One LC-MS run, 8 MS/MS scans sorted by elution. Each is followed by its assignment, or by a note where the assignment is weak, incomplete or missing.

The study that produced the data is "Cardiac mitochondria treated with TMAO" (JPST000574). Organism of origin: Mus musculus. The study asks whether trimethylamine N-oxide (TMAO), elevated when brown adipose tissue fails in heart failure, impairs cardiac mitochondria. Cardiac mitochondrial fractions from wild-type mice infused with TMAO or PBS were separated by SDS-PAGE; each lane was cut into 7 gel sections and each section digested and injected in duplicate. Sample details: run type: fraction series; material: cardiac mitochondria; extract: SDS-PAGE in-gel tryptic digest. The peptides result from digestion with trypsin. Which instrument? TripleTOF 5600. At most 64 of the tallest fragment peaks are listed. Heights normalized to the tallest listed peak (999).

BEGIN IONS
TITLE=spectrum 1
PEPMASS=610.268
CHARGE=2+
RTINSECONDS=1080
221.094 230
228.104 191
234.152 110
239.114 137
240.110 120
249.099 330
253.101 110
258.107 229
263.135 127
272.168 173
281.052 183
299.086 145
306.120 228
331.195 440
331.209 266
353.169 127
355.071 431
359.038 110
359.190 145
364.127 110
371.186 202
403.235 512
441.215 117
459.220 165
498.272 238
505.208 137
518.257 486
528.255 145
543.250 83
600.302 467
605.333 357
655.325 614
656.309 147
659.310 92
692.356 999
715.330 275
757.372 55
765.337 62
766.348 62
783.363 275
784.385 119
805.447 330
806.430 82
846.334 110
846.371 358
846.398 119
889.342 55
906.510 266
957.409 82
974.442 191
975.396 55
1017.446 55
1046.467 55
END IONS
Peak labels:
  600.302 y6
  715.330 y7
  846.371 y8
  505.208 b5
  889.342 b9
  957.409 y9-NH3
Interpretation: SSAQMDGPDPSK
Reliability: probable
Chemical formula: C48H78N14O21S; Calculated mass: 1218.5187 Da; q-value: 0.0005

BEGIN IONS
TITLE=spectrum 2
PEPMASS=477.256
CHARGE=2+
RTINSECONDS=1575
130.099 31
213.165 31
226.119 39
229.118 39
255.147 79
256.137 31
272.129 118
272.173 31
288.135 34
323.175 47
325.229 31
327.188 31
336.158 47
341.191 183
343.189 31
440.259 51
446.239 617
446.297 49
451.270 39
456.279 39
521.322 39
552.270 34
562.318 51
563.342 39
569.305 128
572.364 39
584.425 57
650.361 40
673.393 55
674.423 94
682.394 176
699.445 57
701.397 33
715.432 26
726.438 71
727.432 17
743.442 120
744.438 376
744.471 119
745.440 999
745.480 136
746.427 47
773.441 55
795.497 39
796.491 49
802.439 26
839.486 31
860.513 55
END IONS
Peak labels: none
Interpretation: unassigned

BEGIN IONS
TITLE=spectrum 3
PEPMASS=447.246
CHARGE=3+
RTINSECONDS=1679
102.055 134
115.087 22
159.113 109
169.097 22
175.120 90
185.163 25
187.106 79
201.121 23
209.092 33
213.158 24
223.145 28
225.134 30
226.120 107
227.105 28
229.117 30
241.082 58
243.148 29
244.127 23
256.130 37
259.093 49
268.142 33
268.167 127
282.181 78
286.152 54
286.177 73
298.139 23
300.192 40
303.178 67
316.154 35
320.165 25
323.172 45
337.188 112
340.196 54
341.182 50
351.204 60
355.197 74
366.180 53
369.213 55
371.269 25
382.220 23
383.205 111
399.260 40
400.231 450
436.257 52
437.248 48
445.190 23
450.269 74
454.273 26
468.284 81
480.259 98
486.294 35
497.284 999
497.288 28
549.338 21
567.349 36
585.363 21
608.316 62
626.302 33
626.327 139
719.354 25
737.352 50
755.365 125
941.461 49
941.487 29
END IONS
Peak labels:
  175.120 y1
  303.178 y2
  400.231 y3
  497.284 y4
  626.327 y5
  755.365 y6
  941.461 y8
  187.106 b2
  286.177 b3
  399.260 b4
  486.294 b5
  585.363 b6
  286.152 y2-NH3
  382.220 y3-H2O
  383.205 y3-NH3
  480.259 y4-NH3
  608.316 y5-H2O
  737.352 y6-H2O
  169.097 b2-H2O
  268.167 b3-H2O
  468.284 b5-H2O
  567.349 b6-H2O
  159.113 a2
  371.269 a4
  185.163 VI-CO internal
  209.092 EP-H2O internal
  213.158 VI internal
  226.120 PQ internal
  227.105 EP internal
  229.117 VE internal
  241.082 EE-H2O internal
  259.093 EE internal
  282.181 SVI-H2O internal
  300.192 SVI internal
  323.172 PPQ internal
  102.055 imm. E
Interpretation: VSVISVEEPPQR
Reliability: secure
Chemical formula: C58H98N16O20; Calculated mass: 1338.7143 Da; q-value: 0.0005

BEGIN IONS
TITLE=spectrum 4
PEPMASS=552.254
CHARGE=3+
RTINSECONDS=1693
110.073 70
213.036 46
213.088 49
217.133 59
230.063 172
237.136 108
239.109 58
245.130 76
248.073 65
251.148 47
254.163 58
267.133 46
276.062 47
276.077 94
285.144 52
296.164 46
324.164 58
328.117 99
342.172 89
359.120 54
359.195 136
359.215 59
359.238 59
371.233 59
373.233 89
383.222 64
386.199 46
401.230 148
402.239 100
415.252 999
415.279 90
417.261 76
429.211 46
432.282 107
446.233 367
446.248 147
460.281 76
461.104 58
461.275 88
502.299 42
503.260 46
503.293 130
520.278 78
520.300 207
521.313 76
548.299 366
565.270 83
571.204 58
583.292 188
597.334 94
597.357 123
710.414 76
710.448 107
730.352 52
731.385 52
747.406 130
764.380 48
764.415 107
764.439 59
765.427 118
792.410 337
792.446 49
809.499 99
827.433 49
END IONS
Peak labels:
  359.238 y3
  460.281 y4
  597.357 y5
  809.499 y7
  276.062 b2
  248.073 a2
  110.073 imm. H
Interpretation: C[+57.0215]DPDDQDVIHTALR
Reliability: probable
Chemical formula: C67H107N21O26S; Calculated mass: 1653.7417 Da; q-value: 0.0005

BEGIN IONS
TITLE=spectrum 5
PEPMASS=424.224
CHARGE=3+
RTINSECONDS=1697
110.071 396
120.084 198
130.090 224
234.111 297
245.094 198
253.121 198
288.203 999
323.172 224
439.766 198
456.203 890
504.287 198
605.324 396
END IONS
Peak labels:
  288.203 y2
  504.287 y4
  605.324 y5
  456.203 b4
  110.071 imm. H
  120.084 imm. F
Interpretation: HNFGPITTDIR
Reliability: probable
Chemical formula: C56H87N17O17; Calculated mass: 1269.6466 Da; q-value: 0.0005

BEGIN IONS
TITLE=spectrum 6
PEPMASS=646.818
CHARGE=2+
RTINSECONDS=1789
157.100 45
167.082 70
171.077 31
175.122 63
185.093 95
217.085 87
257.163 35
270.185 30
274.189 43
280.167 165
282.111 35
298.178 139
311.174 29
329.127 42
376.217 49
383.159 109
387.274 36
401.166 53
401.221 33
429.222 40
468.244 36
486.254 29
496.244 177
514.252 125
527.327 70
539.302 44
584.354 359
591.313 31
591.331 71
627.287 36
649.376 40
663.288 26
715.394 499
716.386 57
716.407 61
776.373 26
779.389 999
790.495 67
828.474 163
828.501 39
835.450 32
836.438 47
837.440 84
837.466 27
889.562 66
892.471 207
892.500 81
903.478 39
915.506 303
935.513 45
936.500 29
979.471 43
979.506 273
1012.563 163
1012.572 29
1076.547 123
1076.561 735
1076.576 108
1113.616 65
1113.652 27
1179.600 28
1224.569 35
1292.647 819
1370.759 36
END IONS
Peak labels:
  175.122 y1
  274.189 y2
  387.274 y3
  591.331 y5
  779.389 y7
  892.471 y8
  979.506 y9
  1076.561 y10
  217.085 b2
  401.166 b4
  514.252 b5
  257.163 y2-NH3
  584.354 y6-CH4SO
  715.394 y7-CH4SO
  828.474 y8-CH4SO
  915.506 y9-CH4SO
  1012.563 y10-CH4SO
  383.159 b4-H2O
  496.244 b5-H2O
  627.287 b6-H2O
  486.254 a5
  280.167 PSI-H2O internal
  298.178 PSI internal
Interpretation: TDPSIMGGM[+15.9949]IVR
Reliability: secure
Chemical formula: C53H93N15O18S2; Calculated mass: 1291.6264 Da; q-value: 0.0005

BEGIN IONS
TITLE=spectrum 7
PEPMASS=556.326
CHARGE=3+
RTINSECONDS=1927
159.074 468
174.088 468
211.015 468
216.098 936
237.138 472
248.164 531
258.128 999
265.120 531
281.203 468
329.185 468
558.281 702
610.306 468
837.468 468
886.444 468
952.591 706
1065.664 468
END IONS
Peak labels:
  248.164 y2
  952.591 y8
  1065.664 y9
  329.185 b4
  216.098 SGA internal
  558.281 C[+57.0215]LQR internal
Interpretation: LSGALC[+57.0215]LQRPPLITK
Reliability: probable
Chemical formula: C74H131N21O20S; Calculated mass: 1665.9600 Da; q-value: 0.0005

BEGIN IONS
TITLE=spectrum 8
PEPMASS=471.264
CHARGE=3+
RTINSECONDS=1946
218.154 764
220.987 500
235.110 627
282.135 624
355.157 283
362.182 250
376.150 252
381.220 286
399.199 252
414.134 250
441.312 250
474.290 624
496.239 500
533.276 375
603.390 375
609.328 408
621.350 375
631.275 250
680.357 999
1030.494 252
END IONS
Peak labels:
  218.154 y2
  381.220 y3
  496.239 y4
  609.328 y5
  680.357 y6
  603.390 b5
Interpretation: KVLVYEALDYAK
Reliability: secure
Chemical formula: C67H106N14O19; Calculated mass: 1410.7759 Da; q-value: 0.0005